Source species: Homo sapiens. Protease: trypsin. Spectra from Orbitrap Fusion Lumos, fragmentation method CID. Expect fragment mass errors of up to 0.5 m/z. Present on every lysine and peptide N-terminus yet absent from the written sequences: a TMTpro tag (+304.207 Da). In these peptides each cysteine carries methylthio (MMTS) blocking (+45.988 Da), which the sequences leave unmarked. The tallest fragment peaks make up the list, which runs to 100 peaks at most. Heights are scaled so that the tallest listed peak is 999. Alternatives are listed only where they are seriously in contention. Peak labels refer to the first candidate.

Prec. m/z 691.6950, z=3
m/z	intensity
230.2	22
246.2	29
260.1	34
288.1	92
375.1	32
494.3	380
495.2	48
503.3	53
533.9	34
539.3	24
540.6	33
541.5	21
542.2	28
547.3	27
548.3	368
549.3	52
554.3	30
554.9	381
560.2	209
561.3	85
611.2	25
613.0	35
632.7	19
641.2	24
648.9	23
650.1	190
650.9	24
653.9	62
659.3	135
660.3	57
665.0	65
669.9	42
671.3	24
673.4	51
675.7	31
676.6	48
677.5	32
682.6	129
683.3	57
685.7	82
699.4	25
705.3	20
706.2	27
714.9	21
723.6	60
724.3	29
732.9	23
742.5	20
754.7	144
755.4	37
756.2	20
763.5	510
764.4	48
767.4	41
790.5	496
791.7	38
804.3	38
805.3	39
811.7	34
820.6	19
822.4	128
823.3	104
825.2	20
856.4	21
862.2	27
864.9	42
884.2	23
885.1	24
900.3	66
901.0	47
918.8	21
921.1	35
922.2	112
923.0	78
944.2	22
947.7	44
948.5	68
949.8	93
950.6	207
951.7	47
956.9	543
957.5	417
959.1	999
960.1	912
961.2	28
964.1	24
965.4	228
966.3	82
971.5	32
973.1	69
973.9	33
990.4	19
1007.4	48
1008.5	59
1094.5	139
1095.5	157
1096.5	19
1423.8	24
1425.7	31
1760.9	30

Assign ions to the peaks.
{"y(4)": 494.3, "y(7) +SAD": 767.4, "y(9) +PT": 965.4, "y(10)^2 +K": 699.4, "y(11)^2 +Q": 763.5, "b(3) +GAD": 548.3, "b(5)^2 +QK": 554.9, "b(7)^2 +PT": 653.9, "b(9)^2 +SA": 732.9, "b(10)^2 +D": 790.5, "b(13)^2 +CAV": 949.8, "b(4)-NH3": 659.3, "y(11)-H2O^2 or y(11)-NH3^2": 754.7, "prec-H2O^3": 685.7, "y(4) 13C": 495.2, "b(3) 13C": 549.3, "b(4)-NH3 13C": 660.3, "y(9) 13C": 966.3}

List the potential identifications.
GADQKPTSADCAVR (prob. 99%)

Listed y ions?
y4, y7, y9, y10 and y11.

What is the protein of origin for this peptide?
SURP and G-patch domain-containing protein 2 (SUGP2, Q8IX01), residues 646 to 659.